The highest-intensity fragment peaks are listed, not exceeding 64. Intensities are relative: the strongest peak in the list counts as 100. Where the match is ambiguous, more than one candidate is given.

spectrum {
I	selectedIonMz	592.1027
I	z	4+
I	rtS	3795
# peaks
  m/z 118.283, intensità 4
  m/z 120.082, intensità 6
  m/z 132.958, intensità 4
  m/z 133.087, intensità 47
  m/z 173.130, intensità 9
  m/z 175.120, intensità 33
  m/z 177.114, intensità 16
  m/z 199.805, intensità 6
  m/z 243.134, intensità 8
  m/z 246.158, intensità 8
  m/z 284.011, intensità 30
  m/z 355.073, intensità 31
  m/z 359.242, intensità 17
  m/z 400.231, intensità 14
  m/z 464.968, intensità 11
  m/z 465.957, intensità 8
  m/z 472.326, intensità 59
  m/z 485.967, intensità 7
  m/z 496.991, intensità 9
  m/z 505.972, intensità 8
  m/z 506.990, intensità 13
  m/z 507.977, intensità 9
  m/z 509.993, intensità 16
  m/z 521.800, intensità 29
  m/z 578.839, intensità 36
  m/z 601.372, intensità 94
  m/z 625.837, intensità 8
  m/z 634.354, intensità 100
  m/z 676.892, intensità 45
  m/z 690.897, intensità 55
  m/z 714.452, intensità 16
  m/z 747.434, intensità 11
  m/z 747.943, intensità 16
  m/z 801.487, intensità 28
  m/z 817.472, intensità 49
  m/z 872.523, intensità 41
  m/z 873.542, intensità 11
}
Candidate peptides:
1. KRDERPLFPQILASIELLAR 0.99
PTMs: none
Calculated monoisotopic mass: 2364.3641 Da
Mass error: +7.4 ppm
Source protein: Serine/threonine-protein kinase B-raf (BRAF, P15056)
Precursor neutral mass: 2364.382 Da
What each peak is: 120.082 = immonium F, 175.120 = y1, 243.134 = int(IE), 246.158 = y2, 359.242 = y3, 400.231 = b3, 472.326 = y4, 521.800 = b8^2, 601.372 = y5, 625.837 = b10-17^2, 634.354 = b10^2, 690.897 = b11^2, 714.452 = y6, 747.434 = b12^2, 801.487 = y7, 817.472 = b14-18^2, 872.523 = y8

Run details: Taxon: Homo sapiens. Enzyme: trypsin. Precursors were fragmented using HCD.